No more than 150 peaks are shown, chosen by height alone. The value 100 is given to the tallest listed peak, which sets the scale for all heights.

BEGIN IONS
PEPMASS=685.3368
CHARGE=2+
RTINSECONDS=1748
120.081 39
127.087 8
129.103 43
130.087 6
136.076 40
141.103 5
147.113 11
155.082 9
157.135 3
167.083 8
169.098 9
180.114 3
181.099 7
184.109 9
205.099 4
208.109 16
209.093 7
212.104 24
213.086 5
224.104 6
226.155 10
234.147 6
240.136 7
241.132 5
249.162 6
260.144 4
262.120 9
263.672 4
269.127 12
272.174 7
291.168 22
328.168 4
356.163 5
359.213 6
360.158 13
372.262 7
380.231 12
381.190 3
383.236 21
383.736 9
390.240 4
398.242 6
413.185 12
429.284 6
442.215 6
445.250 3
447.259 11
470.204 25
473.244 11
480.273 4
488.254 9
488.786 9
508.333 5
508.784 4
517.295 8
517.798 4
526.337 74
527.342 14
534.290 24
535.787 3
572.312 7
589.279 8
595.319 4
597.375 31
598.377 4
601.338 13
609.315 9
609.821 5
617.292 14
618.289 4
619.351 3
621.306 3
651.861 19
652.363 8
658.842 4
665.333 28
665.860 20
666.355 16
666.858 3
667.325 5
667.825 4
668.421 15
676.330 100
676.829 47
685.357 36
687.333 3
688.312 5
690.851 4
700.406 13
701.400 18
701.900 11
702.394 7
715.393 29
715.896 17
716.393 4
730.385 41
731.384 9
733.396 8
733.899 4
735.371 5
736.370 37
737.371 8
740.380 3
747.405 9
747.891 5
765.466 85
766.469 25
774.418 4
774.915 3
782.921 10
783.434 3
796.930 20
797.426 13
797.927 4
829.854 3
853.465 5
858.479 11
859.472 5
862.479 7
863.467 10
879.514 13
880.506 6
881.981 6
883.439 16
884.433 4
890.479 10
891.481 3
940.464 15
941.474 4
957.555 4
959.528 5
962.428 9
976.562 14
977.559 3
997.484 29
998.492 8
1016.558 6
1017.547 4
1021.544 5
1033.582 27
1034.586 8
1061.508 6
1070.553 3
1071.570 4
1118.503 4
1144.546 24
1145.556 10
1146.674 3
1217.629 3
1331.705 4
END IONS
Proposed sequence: QPFGGFAMSGVGSK
Estimated confidence: confident, 99%
Other contenders: none
Formula: C61H92N16O18S
Calculated monoisotopic mass: 1368.6496 Da
Precursor error: +6.9 ppm
Intensity explained: 33%
From protein: L-glutamate gamma-semialdehyde dehydrogenase (putA, Q725V6)
Residues: 957-970
Stretches of unproven order: none
Peak assignments: immonium F 120.08, y1-H2O+ 129.10, y1-NH3+ 130.09, y1+ 147.11, b2-H2O+ 208.11, b2-NH3+ 209.09, y2+ 234.15, int(FGG) 262.12, y3+ 291.17, b3-NH3+ 356.16, y4+ 390.24, b4-NH3+ 413.19, y5+ 447.26, b5-NH3+ 470.20, y6+ 534.29, y13++ 621.31, y7+ 665.33, precursor-H2O++ 676.33, precursor-H2O++ iso1 676.83, b7-H2O+ 687.33, b7-NH3+ 688.31, y8+ 736.37, y8+ iso1 737.37, y9+ 883.44, y10+ 940.46, y10+ iso1 941.47, b10-H2O+ 962.43, y11+ 997.48, y11+ iso1 998.49, b11-H2O+ 1061.51, b12-H2O+ 1118.50, y12+ 1144.55, y12+ iso1 1145.56
Probable second peptide in the scan: KMVEEIKPDFIVYIGPNPAAPGPKK, charge 4, m/z 685.38; its peaks: b2+ 260.14, b3+ 359.21, y3+ 372.26, y4+ 429.28, b4+ 488.25, y5+ 526.34, y6+ 597.38, b6+ 730.39, y8+ 765.47, b7+ 858.48, y9+ 879.51, y10+ 976.56, y11+ 1033.58, y12+ 1146.67, b10+ 1217.63

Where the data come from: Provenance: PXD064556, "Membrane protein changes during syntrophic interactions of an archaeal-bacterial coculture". Species listed for the study: Nitratidesulfovibrio vulgaris str. Hildenborough and Methanococcus maripaludis S2. Recorded for this sample: material: whole cells; medium: CCMA medium, anaerobic, 37 °C; time: stationary phase. Proteins were cut into peptides with trypsin. Measured on Orbitrap Exploris 480 (HCD).